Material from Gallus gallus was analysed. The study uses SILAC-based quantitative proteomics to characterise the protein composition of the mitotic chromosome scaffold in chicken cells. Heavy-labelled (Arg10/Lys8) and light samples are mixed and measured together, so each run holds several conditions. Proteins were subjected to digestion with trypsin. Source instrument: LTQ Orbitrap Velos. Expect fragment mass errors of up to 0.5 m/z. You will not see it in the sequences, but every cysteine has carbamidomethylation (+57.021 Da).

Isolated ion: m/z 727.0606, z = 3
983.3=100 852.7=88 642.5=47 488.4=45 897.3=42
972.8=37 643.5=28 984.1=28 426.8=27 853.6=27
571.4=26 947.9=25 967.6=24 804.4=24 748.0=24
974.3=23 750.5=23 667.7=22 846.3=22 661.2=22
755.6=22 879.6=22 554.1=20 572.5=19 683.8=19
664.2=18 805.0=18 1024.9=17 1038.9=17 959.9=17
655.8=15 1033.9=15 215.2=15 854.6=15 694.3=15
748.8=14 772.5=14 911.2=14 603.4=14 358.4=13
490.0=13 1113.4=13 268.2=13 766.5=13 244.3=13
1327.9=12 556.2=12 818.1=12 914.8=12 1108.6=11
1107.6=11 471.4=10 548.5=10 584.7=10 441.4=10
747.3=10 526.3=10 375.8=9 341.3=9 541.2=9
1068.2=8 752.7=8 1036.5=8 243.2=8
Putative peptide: LTATGQISSPQKDPLANVNPK
Estimated confidence: confident
Formula: C94H159N27O32
Calculated mass: 2178.1644 Da
Explained intensity: 44%
Cleavages seen: 15 of 20
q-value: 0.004
Neutral mass: 2178.160 Da
Order not fixed by the main ion series: G5-I7, P10-Q11, N17-V18, P20-K21
Matched peaks: 244.3 [y(2)] | 268.2 [b(3)-H2O] | 341.3 [y(3)-NH3] | 358.4 [y(3)] | 426.8 [y(8)^2+] | 548.5 [y(10)^2+] | 571.4 [y(5)] | 642.5 [y(6)] | 661.2 [y(12)^2+] | 748.0 [y(14)^2+] | 755.6 [y(7)] | 772.5 [b(8)] | 852.7 [y(8)] | 853.6 [y(8) iso1] | 897.3 [y(17)^2+] | 947.9 [y(18)^2+] | 967.6 [y(9)] | 983.3 [y(19)^2+] | 1033.9 [y(20)^2+] | 1327.9 [b(13)]